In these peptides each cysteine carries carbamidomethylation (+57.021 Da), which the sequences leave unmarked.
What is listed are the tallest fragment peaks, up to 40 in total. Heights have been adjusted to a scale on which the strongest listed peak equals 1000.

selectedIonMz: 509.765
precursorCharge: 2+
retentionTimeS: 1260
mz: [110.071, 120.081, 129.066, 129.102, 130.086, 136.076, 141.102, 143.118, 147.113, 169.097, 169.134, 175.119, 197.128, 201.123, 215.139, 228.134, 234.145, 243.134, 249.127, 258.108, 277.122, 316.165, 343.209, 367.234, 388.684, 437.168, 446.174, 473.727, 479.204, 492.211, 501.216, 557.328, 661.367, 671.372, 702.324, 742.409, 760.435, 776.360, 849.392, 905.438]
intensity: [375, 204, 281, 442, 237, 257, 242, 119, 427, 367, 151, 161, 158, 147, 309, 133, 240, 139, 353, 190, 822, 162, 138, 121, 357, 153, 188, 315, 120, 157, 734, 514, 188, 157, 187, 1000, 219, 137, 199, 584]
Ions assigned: 147.113 y1 +K; 557.328 y5; 671.372 y6 +N; 742.409 y7 +A; 905.438 y8 +M(+31.99); 277.122 b2 +LM(+31.99); 129.102 y1-H2O; 130.086 y1-NH3; 249.127 a2
Leading candidate: LM(+31.99)ANPEALK (fairly confident)
Intensity explained: 40%
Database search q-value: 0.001
Species: Homo sapiens
Measured neutral mass: 1017.515 Da

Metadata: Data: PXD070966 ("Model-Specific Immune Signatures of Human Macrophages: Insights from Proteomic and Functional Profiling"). Species: Homo sapiens. Cells lysed in RIPA buffer with protease and phosphatase inhibitors; 25 µg protein digested with the iST kit (trypsin, 2 h) on a PreON robot; label-free LC-MS/MS on an Orbitrap Exploris 480. Conditions of this sample: material: PBMC-derived macrophages; treatment: IFN-gamma; dose: 10 ng/mL; time: 48 h; medium: RPMI-1640 with 5% human serum and M-CSF. Peptides were generated by digestion with trypsin. MS instrument: Orbitrap Exploris 480 | fragmentation: HCD.